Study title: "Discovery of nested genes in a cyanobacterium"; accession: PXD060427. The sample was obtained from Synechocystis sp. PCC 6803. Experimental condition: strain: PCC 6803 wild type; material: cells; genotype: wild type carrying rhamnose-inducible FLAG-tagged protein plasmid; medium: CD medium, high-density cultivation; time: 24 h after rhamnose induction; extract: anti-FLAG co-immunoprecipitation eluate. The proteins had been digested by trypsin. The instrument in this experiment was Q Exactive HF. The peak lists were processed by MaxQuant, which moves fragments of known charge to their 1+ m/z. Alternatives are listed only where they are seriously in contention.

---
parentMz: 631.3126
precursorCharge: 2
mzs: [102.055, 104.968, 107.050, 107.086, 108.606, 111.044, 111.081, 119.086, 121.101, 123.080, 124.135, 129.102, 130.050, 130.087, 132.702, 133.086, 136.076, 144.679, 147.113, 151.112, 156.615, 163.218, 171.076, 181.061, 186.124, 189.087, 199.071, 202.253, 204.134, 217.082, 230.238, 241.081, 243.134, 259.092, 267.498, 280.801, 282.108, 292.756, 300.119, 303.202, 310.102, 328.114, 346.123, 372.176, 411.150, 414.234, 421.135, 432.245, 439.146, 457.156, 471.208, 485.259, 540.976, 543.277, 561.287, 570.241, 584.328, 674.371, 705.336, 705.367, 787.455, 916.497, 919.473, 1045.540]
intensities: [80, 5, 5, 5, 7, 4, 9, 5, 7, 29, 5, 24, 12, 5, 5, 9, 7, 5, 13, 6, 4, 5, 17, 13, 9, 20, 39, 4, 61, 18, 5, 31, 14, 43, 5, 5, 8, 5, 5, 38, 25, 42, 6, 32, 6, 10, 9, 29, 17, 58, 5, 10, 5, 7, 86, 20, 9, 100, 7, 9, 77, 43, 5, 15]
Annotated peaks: 147.11: y1 +K; 204.13: y2 +G; 303.20: y3 +V; 432.25: y4 +E; 561.29: y5 +E; 674.37: y6 +I; 787.46: y7 +L; 916.50: y8 +E; 1045.54: y9 +E; 217.08: b2 +ES; 346.12: b3 +E; 129.10: y1-H2O; 130.09: y1-NH3; 186.12: y2-H2O; 414.23: y4-H2O; 543.28: y5-H2O; 199.07: b2-H2O; 328.11: b3-H2O; 457.16: b4-H2O; 570.24: b5-H2O; 102.06: a1; 189.09: a2; 241.08: internal-EE-H2O; 243.13: internal-EL; 259.09: internal-EE; 372.18: internal-EEL; 485.26: internal-EELI
Suggested sequence: ESEELIEEVGK
Posterior probability: 99%
PTMs: none | Elemental formula: C53H88N12O23 | Calculated mass: 1260.6085 Da | Precursor mass error: +1.7 ppm | Share of listed intensity explained: 76% | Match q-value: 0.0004 | Protein match: Ketol-acid reductoisomerase (NADP(+)) (ilvC, P29107) | Location: 309-319 | Species: Synechocystis sp. | Precursor neutral mass: 1260.611 Da | Residues whose order the peaks leave open: E1-S2